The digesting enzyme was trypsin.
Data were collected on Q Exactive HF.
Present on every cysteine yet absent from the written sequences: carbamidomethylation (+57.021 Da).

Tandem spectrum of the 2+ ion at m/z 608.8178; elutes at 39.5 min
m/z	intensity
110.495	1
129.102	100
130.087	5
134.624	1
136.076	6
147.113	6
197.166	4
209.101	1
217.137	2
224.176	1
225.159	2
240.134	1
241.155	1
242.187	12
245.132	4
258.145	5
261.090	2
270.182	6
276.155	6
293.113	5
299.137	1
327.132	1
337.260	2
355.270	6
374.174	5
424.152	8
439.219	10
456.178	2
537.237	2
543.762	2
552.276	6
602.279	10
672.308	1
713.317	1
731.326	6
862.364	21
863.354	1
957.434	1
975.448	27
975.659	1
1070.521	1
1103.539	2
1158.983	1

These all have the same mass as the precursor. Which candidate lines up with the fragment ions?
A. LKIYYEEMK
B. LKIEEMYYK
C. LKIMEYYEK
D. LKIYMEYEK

Answer: C

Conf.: near certain
Peak annotations: 129.102 -> y1-H2O, 130.087 -> y1-NH3, 136.076 -> Imm-Y, 147.113 -> y1, 217.137 -> IM-CO internal, 224.176 -> b2-H2O, 225.159 -> b2-NH3, 242.187 -> b2, 245.132 -> IM internal, 258.145 -> y2-H2O, 261.090 -> ME internal, 276.155 -> y2, 293.113 -> EY internal, 299.137 -> YY-CO internal, 327.132 -> YY internal, 337.260 -> b3-H2O, 355.270 -> b3, 374.174 -> IME internal, 424.152 -> MEY internal, 439.219 -> y3, 456.178 -> EYY internal, 537.237 -> IMEY internal, 543.762 -> y8-NH3 2+, 552.276 -> y8 2+, 602.279 -> y4, 713.317 -> y5-H2O, 731.326 -> y5, 862.364 -> y6, 957.434 -> y7-H2O, 975.448 -> y7, 1070.521 -> b8, 1103.539 -> y8